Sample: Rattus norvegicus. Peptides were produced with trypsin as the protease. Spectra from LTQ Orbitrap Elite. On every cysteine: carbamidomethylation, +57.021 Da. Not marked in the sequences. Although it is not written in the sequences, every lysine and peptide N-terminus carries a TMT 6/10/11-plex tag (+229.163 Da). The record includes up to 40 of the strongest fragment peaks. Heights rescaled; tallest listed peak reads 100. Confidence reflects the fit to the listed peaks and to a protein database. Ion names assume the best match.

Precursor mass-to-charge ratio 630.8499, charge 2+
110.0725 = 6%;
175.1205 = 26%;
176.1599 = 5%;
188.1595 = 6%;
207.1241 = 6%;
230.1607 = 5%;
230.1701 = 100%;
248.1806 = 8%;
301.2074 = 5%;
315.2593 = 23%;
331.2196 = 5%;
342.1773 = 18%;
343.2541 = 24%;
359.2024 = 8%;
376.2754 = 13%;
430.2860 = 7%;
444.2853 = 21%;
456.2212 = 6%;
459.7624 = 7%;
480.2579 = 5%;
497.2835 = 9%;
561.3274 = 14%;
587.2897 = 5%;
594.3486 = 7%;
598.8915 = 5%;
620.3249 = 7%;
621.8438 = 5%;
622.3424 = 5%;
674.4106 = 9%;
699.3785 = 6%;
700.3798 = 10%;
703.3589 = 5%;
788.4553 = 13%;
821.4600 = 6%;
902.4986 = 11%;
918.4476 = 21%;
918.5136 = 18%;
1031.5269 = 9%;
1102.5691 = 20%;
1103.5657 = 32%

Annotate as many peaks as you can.
175.1205 is y1 | 359.2024 is y3 | 587.2897 is y5 | 700.3798 is y6 | 918.4476 is y8 | 343.2541 is b1 | 430.2860 is b2 | 561.3274 is b3 | 674.4106 is b4 | 788.4553 is b5 | 902.4986 is b6 | 342.1773 is y3-NH3 | 456.2212 is y4-NH3 | 315.2593 is a1 | 621.8438 is parent-H2O 2+ | 622.3424 is parent-NH3 2+ | 230.1701 is intact tag

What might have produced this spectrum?
ISMINNPSR, probability 0.99

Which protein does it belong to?
UDP-glucose:glycoprotein glucosyltransferase 1 (Uggt1, Q9JLA3), residues 793 to 801 (shared; other genes: 1).